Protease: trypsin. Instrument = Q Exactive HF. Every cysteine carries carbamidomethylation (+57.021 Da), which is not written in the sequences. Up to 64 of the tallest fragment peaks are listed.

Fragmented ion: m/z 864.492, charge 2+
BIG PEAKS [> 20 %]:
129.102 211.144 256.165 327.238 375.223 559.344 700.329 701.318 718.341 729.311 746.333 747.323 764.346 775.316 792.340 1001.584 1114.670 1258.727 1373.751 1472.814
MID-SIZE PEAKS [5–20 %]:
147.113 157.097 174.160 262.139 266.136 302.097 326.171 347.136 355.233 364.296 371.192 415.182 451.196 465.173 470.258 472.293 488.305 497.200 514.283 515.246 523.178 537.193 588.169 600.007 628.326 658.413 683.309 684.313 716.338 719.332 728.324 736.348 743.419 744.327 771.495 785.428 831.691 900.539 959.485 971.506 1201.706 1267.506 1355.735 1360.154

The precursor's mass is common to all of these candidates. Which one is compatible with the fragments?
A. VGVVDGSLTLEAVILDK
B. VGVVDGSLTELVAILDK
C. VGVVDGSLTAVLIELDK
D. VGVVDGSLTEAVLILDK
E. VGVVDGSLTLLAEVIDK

Choice B, VGVVDGSLTELVAILDK.

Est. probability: 99%
Fragment assignments:
mz,ion
129.10,a2
147.11,y1
157.10,b2
256.17,b3
262.14,y2
327.24,a4
355.23,b4
371.19,internal GVVD
375.22,y3
470.26,b5
488.31,y4
559.34,y5
658.41,y6
771.50,y7
900.54,y8
1001.58,y9
1114.67,y10
1201.71,y11
1258.73,y12
1355.74,y13-H2O
1373.75,y13
1472.81,y14